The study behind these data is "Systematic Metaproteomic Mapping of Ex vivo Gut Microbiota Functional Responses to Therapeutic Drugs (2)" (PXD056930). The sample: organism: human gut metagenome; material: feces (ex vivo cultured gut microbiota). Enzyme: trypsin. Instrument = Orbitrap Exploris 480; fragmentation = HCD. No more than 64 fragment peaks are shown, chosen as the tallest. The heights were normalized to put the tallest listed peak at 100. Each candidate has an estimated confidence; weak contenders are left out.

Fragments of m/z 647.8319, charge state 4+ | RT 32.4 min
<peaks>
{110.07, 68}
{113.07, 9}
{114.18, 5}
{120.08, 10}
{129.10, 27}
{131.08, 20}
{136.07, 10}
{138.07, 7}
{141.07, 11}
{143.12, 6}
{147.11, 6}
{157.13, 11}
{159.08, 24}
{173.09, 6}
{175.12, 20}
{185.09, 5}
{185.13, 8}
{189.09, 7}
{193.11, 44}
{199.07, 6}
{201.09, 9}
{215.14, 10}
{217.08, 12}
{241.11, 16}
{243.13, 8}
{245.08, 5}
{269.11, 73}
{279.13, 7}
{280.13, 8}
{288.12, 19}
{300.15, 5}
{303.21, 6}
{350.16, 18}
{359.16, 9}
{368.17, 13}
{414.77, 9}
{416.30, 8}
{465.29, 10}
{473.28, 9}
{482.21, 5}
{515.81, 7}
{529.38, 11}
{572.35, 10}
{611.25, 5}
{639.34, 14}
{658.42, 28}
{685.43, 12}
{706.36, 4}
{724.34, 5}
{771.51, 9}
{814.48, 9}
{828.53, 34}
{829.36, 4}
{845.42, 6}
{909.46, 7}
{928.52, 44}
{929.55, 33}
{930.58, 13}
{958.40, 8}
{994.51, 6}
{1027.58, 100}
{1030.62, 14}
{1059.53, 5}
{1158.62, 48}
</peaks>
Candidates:
1. ASEALEGLKGDNEDETTGIEIIKR | confident
Modified residues: none | Molecular formula: C108H182N30O43 | Monoisotopic mass: 2587.2977 Da | Explained intensity: 26% | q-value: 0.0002 | Neutral mass: 2587.298 Da
Annotated peaks:
131.08	a2
141.07	b2-H2O
159.08	b2
175.12	y1
288.12	b3
300.15	int(LEG)
303.21	y2
359.16	b4
414.77	y7²⁺
416.30	y3
465.29	y8²⁺
515.81	y9²⁺
529.38	y4
658.42	y5
706.36	y19³⁺
771.51	y6
828.53	y7
845.42	y15²⁺
909.46	y16²⁺
994.51	y18²⁺
1030.62	y9
Further peaks fit a co-eluting peptide: HMVNELVANLR [z=2] - b2 269.11, b3 368.17, y4 473.28, b4 482.21, y5 572.35, y6 685.43, b6 724.34, y7 814.48, y8 928.52, y9 1027.58, y10 1158.62